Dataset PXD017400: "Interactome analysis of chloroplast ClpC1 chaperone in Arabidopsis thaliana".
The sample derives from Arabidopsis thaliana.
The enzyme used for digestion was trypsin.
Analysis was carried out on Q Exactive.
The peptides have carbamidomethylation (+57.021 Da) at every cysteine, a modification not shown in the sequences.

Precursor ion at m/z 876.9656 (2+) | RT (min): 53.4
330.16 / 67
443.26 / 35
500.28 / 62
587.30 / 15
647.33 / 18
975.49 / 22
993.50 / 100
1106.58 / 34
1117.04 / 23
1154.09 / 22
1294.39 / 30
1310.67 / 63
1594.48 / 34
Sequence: (+27.99)-STLLGFLGGSEGLFAQK
Confidence in the match: toss-up, 40%
Assignments: 443.26 is b(4), 500.28 is b(5), 647.33 is b(6), 975.49 is y(10)-H2O, 993.50 is y(10), 1106.58 is y(11), 1310.67 is y(13)